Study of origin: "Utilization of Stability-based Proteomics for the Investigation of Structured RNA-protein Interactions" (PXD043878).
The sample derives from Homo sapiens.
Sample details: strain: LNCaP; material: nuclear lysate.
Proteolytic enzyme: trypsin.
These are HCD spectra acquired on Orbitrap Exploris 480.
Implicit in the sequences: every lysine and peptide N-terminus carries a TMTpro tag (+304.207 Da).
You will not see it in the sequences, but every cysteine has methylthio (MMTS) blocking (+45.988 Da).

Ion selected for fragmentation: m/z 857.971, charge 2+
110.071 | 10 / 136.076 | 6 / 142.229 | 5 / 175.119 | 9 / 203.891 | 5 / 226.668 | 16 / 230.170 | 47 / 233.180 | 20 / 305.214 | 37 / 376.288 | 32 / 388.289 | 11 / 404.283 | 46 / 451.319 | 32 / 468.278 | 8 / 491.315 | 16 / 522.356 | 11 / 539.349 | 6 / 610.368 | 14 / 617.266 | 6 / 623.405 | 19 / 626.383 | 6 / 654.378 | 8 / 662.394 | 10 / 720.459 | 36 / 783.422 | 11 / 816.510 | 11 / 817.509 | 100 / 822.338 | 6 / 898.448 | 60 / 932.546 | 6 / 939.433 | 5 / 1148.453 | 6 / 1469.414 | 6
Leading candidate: VSYEDPPTAK 0.99
Mods: only the fixed ones
Calculated mass: 1713.9434 Da
Share of listed intensity explained: 68%
Bond coverage: 9 of 9
Source protein: RNA-binding protein EWS (EWSR1, Q01844)
Location: 415-424
Protein's organism: Homo sapiens
Observed mass: 1713.927 Da
Stretches of unproven order: none
What each peak is: 451.319 y1; 522.356 y2; 623.405 y3; 720.459 y4; 817.509 y5; 932.546 y6; 404.283 b1; 491.315 b2; 654.378 b3; 783.422 b4; 898.448 b5; 376.288 a1; 626.383 a3; 136.076 Y immonium; 305.214 tag ion